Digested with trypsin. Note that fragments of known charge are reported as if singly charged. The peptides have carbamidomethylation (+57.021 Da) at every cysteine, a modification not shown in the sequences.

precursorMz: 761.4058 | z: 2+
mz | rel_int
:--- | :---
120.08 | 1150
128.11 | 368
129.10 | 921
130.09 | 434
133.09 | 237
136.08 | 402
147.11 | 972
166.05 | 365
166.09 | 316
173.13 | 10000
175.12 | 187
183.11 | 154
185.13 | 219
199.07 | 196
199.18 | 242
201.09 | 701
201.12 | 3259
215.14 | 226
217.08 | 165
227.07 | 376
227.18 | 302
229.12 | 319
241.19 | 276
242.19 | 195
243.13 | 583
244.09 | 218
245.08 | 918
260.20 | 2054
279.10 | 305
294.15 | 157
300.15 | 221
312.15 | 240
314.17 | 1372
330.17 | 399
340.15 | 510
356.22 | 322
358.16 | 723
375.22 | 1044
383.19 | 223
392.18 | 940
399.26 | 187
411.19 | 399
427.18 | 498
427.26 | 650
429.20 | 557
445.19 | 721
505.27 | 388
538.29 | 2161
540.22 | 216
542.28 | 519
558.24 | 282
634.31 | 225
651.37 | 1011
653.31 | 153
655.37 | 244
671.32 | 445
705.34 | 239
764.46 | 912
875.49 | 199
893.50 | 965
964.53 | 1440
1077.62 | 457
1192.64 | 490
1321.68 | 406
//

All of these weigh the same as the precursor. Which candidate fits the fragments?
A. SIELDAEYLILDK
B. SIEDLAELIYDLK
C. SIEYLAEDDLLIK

B - SIEDLAELIYDLK. Matched fragment ions of the b and y series: 9 for A, 14 for B and 6 for C.

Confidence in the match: secure
Identified fragments:
* 129.10 = y1-H2O+
* 130.09 = y1-NH3+
* 136.08 = immonium Y
* 147.11 = y1+
* 173.13 = a2+
* 183.11 = b2-H2O+
* 185.13 = int LA
* 199.18 = int LI-CO
* 201.09 = int AE
* 201.12 = b2+
* 215.14 = int IE-CO
* 217.08 = int ED-CO
* 227.07 = int ED-H2O
* 227.18 = int LI
* 229.12 = int DL
* 242.19 = y2-H2O+
* 243.13 = int IE
* 245.08 = int ED
* 260.20 = y2+
* 279.10 = int YD
* 300.15 = int DLA
* 312.15 = b3-H2O+
* 314.17 = int LAE
* 330.17 = b3+
* 340.15 = int IED-H2O
* 356.22 = int ELI
* 358.16 = int IED
* 375.22 = y3+
* 392.18 = int IYD
* 427.18 = b4-H2O+
* 427.26 = int LAEL
* 429.20 = int EDLA
* 445.19 = b4+
* 505.27 = int LIYD
* 538.29 = y4+
* 651.37 = y5+
* 764.46 = y6+
* 875.49 = y7-H2O+
* 893.50 = y7+
* 964.53 = y8+
* 1077.62 = y9+
* 1192.64 = y10+
* 1321.68 = y11+